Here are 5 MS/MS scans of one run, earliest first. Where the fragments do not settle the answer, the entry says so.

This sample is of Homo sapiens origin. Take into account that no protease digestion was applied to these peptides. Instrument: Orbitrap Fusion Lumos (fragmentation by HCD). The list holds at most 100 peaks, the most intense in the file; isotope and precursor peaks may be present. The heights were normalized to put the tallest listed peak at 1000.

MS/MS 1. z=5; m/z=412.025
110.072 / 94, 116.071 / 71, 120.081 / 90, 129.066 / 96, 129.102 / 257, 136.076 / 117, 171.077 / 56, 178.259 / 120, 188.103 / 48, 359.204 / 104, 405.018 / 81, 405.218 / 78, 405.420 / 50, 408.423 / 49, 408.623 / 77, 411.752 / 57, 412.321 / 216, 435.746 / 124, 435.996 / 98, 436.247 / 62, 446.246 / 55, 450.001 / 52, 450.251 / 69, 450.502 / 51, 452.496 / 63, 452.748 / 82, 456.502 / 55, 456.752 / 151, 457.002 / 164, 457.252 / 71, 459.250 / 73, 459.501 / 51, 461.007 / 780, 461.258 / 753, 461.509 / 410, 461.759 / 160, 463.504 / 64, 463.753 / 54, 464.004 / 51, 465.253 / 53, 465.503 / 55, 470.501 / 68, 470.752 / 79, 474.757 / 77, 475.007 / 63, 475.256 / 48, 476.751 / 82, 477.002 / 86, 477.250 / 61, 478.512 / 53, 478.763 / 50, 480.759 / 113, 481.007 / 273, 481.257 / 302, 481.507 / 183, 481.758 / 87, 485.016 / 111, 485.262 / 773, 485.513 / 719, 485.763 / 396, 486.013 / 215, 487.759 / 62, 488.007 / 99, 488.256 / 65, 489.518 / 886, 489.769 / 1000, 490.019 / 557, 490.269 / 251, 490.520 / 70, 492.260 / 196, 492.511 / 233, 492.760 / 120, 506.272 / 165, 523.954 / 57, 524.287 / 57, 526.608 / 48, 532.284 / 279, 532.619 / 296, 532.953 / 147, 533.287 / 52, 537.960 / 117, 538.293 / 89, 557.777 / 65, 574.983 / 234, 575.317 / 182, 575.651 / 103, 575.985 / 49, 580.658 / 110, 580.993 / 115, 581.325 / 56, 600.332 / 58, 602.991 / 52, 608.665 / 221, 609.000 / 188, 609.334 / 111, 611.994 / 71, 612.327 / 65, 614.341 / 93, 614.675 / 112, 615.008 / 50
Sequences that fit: no reliable match
Measured neutral mass: 2055.089 Da

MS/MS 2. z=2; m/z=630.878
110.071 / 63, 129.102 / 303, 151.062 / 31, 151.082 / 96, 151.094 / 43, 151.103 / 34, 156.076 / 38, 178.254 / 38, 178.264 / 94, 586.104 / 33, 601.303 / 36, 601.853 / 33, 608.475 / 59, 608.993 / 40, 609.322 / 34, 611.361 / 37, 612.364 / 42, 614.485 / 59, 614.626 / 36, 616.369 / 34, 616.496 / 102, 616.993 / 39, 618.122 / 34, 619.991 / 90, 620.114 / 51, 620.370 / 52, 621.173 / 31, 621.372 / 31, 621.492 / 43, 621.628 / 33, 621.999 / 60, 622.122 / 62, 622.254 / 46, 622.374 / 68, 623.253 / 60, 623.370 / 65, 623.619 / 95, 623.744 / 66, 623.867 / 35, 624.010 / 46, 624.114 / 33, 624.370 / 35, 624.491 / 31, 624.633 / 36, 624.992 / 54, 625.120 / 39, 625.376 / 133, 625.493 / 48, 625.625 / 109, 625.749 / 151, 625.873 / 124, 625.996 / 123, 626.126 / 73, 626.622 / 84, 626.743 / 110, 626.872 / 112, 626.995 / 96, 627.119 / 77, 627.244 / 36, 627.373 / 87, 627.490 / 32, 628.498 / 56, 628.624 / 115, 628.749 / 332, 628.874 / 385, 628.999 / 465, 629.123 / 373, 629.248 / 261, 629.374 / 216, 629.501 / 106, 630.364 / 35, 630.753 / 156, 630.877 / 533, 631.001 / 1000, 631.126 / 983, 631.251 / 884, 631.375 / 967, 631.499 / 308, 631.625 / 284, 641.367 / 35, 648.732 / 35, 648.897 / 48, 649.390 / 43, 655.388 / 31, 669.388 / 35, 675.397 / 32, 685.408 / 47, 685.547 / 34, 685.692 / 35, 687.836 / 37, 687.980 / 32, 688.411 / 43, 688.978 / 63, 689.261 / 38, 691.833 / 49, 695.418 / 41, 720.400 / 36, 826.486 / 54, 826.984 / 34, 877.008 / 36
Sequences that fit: unassigned
Measured neutral mass: 1259.741 Da

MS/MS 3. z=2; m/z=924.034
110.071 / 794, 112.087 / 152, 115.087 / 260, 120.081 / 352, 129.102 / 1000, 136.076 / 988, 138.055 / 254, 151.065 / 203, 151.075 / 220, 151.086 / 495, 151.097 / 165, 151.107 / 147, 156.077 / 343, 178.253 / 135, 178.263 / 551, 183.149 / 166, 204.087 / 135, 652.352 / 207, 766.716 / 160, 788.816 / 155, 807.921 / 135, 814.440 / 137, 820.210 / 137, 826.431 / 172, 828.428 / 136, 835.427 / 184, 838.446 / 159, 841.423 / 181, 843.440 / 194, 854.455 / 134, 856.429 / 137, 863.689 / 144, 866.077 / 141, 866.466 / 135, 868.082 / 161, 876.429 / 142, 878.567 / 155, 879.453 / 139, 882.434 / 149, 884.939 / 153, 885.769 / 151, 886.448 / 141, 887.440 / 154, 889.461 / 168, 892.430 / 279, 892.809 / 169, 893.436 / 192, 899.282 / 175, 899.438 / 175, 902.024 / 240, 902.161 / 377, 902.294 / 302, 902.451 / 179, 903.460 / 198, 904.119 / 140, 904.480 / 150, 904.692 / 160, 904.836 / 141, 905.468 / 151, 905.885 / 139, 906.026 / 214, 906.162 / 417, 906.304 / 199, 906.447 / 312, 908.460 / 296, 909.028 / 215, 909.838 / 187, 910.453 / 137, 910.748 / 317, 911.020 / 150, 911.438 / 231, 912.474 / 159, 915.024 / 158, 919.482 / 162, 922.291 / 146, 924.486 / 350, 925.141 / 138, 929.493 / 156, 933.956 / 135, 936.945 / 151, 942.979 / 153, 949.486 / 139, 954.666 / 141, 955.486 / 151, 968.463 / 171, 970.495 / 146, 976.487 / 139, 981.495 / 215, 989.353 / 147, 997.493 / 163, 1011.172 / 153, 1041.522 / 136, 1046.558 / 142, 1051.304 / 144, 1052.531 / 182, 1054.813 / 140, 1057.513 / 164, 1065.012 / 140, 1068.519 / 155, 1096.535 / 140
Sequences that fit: unidentified
Measured neutral mass: 1846.053 Da

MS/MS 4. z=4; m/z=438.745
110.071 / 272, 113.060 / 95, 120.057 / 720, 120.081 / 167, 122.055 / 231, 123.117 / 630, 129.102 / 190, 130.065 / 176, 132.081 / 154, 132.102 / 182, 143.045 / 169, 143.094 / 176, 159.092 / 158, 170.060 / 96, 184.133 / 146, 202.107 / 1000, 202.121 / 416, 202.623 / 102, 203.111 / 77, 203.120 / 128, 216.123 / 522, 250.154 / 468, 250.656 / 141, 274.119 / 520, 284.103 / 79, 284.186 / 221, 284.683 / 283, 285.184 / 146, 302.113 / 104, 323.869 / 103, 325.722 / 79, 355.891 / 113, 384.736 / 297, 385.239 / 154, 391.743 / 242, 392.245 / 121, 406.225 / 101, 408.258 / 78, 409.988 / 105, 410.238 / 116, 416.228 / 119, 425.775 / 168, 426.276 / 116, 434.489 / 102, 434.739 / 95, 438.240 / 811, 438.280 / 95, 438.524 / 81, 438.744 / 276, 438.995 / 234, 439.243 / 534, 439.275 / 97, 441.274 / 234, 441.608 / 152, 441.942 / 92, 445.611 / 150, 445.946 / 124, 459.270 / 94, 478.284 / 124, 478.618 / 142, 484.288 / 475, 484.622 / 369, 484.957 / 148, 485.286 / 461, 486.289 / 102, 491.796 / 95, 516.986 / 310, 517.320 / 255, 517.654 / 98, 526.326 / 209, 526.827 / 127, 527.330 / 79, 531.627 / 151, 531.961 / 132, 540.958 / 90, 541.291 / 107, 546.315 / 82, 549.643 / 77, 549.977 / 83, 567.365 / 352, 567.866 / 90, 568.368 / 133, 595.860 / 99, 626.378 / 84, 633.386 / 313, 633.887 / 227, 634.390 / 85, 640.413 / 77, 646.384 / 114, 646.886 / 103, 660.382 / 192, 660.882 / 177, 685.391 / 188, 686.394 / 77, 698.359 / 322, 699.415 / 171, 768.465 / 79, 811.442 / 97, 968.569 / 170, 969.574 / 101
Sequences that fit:
#1 DWEKRLIISDRAHL - 0.85
#2 something else - 0.15
Monoisotopic mass: 1750.9479 Da; Measured neutral mass: 1750.951 Da; Stretches of unproven order: K4-I7, S9-H13
Assignments: 132.102 is y1, 698.359 is y6, 811.442 is y7, 406.225 is y7(2+), 441.274 is y11(3+), 484.288 is y12(3+), 546.315 is y13(3+), 409.988 is y13(4+), 302.113 is b2, 540.958 is b13(3+), 284.103 is b2-18, 274.119 is a2, 434.489 is precursor-17(4+), 438.744 is precursor(4+), 110.071 is H immonium, 159.092 is W immonium, 410.238 is y13(4+) M+1, 434.739 is precursor-17(4+) M+1, 438.995 is precursor(4+) M+1, 441.608 is y11(3+) M+1, 441.942 is y11(3+) M+2, 484.622 is y12(3+) M+1, 484.957 is y12(3+) M+2, 541.291 is b13(3+) M+1

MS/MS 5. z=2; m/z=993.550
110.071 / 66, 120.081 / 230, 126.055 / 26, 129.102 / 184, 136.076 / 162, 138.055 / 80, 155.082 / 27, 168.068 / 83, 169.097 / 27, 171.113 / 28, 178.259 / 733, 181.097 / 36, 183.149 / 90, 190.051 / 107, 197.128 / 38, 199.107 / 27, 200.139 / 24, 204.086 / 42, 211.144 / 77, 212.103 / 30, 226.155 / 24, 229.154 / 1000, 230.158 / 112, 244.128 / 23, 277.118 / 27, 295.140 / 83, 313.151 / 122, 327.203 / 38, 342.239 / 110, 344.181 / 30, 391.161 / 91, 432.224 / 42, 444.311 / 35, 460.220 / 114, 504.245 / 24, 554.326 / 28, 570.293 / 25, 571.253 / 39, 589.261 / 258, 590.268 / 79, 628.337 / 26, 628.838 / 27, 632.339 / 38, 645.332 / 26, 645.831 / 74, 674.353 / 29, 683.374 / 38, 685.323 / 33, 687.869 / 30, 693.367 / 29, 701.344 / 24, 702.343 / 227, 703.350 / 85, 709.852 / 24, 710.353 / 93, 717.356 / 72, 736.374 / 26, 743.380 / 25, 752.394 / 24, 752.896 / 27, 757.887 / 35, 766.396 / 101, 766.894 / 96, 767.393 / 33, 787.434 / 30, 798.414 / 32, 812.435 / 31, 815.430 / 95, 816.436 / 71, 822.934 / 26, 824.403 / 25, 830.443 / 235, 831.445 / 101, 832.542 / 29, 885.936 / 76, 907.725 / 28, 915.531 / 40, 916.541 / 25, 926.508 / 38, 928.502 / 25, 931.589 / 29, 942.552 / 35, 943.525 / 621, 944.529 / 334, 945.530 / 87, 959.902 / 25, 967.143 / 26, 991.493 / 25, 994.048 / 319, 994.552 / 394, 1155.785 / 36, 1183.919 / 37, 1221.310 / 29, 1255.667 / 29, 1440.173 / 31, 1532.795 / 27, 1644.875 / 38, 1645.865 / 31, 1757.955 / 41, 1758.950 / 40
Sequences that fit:
#1 LPTKNEFIPTNFEILPL - 0.98
Monoisotopic mass: 1985.0874 Da; Measured neutral mass: 1985.085 Da; Stretches of unproven order: L1-P2, T3-N5, P9-N11, F12-E13, P16-L17
Assignments: 229.154 is y2, 342.239 is y3, 211.144 is b2, 554.326 is b5, 683.374 is b6, 830.443 is b7, 943.525 is b8, 1255.667 is b11, 628.337 is b11(2+), 766.396 is b13(2+), 1644.875 is b14, 822.934 is b14(2+), 1757.955 is b15, 812.435 is b7-18, 926.508 is b8-17, 757.887 is b13-17(2+), 183.149 is a2, 915.531 is a8, 295.140 is internal PTN-18, 313.151 is internal PTN, 327.203 is internal PTK, 391.161 is internal NEF, 460.220 is internal PTNF, 504.245 is internal NEFI, 589.261 is internal PTNFE, 702.343 is internal PTNFEI, 717.356 is internal PTKNEF, 120.081 is F immonium, 230.158 is y2 M+1, 590.268 is internal PTNFE M+1, 628.838 is b11(2+) M+1, 703.350 is internal PTNFEI M+1, 766.894 is b13(2+) M+1, 767.393 is b13(2+) M+2, 831.445 is b7 M+1, 916.541 is a8 M+1, 944.529 is b8 M+1, 945.530 is b8 M+2, 1645.865 is b14 M+1, 1758.950 is b15 M+1